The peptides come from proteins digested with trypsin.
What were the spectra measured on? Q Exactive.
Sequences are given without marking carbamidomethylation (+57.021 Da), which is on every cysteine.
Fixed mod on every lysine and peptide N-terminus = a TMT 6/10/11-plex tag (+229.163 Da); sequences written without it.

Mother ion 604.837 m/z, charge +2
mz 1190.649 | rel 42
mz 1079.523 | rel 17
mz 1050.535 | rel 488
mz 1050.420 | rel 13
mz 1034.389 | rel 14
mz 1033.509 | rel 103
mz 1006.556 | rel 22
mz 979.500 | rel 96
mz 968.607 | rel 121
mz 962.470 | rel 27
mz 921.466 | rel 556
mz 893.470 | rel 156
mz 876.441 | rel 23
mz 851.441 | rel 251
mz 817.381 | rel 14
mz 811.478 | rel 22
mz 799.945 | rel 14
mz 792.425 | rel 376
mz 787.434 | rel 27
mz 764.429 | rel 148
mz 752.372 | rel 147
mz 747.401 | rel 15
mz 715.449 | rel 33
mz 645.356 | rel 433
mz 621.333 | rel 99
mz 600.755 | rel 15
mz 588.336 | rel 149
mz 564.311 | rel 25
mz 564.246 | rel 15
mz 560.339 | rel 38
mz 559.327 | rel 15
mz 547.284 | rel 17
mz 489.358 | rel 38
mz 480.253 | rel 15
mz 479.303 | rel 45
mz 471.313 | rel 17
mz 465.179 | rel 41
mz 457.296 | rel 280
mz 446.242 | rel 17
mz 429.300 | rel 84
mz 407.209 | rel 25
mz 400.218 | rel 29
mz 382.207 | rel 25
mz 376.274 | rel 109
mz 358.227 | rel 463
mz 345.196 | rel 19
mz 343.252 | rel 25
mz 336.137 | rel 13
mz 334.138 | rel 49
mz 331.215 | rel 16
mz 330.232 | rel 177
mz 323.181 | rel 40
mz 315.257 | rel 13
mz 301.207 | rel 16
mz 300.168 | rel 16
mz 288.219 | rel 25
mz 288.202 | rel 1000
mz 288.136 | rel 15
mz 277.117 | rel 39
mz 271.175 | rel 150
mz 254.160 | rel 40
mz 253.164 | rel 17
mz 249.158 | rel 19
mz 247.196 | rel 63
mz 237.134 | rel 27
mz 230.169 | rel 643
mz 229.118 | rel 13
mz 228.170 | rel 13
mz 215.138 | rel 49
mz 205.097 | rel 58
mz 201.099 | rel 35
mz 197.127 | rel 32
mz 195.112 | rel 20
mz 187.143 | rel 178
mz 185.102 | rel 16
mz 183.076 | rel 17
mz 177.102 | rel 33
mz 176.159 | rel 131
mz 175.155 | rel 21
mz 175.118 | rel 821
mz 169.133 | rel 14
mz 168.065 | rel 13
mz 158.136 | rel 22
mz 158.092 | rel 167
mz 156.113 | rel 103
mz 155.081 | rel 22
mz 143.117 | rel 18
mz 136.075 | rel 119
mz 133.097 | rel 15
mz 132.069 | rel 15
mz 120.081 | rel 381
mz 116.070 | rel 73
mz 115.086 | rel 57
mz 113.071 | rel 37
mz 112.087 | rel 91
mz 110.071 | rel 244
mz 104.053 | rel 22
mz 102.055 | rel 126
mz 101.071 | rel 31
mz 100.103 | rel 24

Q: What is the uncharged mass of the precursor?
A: A neutral mass of 1207.659 Da follows from (m/z − 1.00728) × 2.

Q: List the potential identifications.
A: QVMGFEIR
Match probability: 0.99
Not ruled out: -

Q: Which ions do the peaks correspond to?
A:
  288.202 y(2)
  175.118 y(1)
  230.169 intact tag
  921.466 b(6)
  358.227 b(1)
  645.356 b(4)
  120.081 F immonium
  792.425 b(5)
  457.296 b(2)
  851.441 y(7)
  330.232 a(1)
  158.092 y(1)-NH3
  893.470 a(6)
  271.175 y(2)-NH3
  588.336 b(3)
  764.429 a(5)
  752.372 y(6)
  102.055 E immonium
  621.333 y(5)
  112.087 R-NH3 immonium
  429.300 a(2)
  205.097 internal GF
  334.138 internal GFE
  465.179 internal MGFE
  277.117 internal FE
  560.339 a(3)
  177.102 internal GF-CO
  101.071 Q immonium
  400.218 y(3)-NH3
  564.311 y(4)
  104.053 M immonium
  547.284 y(4)-NH3
  288.136 internal VMG
  336.137 internal MGF